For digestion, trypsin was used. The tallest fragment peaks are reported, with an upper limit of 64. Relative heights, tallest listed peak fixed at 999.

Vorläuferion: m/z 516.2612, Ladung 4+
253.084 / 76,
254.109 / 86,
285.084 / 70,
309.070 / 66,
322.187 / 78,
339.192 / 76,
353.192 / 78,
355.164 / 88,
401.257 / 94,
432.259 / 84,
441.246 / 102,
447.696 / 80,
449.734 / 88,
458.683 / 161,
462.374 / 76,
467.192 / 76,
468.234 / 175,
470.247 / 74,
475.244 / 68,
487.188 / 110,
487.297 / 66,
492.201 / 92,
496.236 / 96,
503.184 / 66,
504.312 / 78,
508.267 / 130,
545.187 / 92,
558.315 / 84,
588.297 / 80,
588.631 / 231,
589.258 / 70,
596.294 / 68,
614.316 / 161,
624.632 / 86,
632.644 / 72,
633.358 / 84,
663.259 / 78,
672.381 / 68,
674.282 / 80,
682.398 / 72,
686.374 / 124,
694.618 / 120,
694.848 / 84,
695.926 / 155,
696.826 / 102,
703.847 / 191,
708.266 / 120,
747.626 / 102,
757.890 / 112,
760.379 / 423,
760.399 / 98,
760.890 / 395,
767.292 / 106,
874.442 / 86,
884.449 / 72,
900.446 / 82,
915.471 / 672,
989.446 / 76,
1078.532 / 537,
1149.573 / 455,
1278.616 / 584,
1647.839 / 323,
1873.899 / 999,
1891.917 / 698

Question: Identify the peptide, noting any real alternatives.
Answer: GIEDKLQEAYPDWSVRR (near certain, 99%)

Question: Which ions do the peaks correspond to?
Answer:
  449.734 y7-NH3++
  588.297 y14+++
  686.374 y5-NH3+
  703.847 y11++
  760.379 y12++
  915.471 y7+
  1078.532 y8+
  1149.573 y9+
  1278.616 y10+
  1647.839 y13+
  1873.899 y15-H2O+
  1891.917 y15+

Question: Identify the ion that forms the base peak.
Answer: The ion observed at m/z 1873.899 is y15-H2O+. It represents the last 15 residues (EDKLQEAYPDWSVRR), charge 1+ after loss of water.

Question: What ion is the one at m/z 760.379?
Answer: The ion y12++ gives the peak at m/z 760.379; it corresponds to the last 12 residues (LQEAYPDWSVRR), charge 2+.

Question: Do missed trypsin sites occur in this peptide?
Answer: 2, C-terminal to K5 and R16.